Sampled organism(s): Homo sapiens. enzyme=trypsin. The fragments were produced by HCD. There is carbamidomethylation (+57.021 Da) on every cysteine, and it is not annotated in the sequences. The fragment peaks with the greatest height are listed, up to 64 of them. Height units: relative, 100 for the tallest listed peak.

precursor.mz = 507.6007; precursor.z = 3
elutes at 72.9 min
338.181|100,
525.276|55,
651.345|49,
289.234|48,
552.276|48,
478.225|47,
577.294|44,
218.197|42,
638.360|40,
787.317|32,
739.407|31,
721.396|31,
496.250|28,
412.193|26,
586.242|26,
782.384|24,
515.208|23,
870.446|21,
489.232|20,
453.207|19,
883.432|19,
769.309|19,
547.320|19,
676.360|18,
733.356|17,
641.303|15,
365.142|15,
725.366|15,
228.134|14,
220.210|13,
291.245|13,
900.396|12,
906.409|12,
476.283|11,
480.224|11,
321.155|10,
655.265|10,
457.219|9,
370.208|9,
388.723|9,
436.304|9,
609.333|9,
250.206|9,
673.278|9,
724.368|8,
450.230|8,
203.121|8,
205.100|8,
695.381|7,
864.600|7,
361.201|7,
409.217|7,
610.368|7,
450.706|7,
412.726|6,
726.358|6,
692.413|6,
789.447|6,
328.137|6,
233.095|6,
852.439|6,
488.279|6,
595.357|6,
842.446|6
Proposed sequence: [Carbamyl]-RPDLLTMVVDYR (prob. 99%)
Elemental formula: C66H109N19O20S
Precursor mass error: -0.9 ppm
Matched intensity: 43%
Protein match: Astrocytic phosphoprotein PEA-15 (PEA15, Q15121)
Residues: 72-83
Observed mass: 1519.780 Da
Stretches of unproven order: R1-D3, Y11-R12
Explained peaks: 205.100 [int. TM-CO], 233.095 [int. TM], 321.155 [y2-NH3], 338.181 [y2], 361.201 [b6-H2O++], 370.208 [b6++], 412.193 [b3], 453.207 [y3], 525.276 [b4], 552.276 [y4], 610.368 [a5], 638.360 [b5], 651.345 [y5], 721.396 [b6-H2O], 739.407 [b6], 782.384 [y6], 852.439 [b7-H2O], 870.446 [b7], 883.432 [y7]